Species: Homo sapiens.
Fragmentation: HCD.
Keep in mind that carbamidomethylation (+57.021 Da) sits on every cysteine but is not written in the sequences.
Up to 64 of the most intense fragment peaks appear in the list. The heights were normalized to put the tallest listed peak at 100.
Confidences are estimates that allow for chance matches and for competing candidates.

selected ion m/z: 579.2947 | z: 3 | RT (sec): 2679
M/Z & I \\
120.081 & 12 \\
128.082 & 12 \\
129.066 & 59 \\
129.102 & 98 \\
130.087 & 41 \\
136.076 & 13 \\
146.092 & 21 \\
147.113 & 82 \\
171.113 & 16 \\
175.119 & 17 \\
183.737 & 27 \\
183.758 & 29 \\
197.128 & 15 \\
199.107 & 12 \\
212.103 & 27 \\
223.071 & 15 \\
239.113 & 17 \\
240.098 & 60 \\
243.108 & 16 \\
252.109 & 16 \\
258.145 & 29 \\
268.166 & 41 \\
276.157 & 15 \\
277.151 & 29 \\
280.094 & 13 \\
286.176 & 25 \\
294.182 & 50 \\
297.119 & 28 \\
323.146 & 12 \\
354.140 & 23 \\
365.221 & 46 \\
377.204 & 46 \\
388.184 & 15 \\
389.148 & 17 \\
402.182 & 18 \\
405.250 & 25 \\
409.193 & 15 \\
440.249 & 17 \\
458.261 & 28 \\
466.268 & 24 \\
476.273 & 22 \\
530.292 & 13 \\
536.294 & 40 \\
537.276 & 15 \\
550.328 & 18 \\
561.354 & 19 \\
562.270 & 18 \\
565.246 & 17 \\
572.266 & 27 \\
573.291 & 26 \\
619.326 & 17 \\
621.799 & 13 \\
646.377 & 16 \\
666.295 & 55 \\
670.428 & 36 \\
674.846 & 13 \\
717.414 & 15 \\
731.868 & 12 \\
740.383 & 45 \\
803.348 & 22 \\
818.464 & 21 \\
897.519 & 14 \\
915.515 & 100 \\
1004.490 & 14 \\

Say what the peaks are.
y1-H2O 129.102; y1-NH3 130.087; y1 147.113; int. AV 171.113; int. PT 199.107; b2-H2O 239.113; b2-NH3 240.098; int. QGG 243.108; int. NH 252.109; y2-H2O 258.145; y2 276.157; b3-NH3 297.119; int. ANH 323.146; b4-NH3 354.140; y3 377.204; b8-H2O++ 402.182; int. PTAAV 440.249; y9++ 458.261; y4 476.273; b12-H2O++ 572.266; precursor-H2O+++ 573.291; y12++ 619.326; b13-H2O++ 621.799; y6 646.377; b7-H2O 666.295; y13-NH3++ 674.846; y7 717.414; y15-NH3++ 731.868; y15++ 740.383; b8-H2O 803.348; y8 818.464; y9 915.515

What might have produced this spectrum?
1. QQGGQANHPTAAVVTEK - 0.99

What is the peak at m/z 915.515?
What appears at m/z 915.515 is y9, namely the last 9 residues (PTAAVVTEK), charge 1+.

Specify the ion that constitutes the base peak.
m/z 915.515 is due to y9, that is, the last 9 residues (PTAAVVTEK), charge 1+.

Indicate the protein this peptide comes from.
Signal transducer and activator of transcription 3 (STAT3, P40763), residues 124 to 140.

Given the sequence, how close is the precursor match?
theoretical_mz=579.2956; error=-1.5 ppm.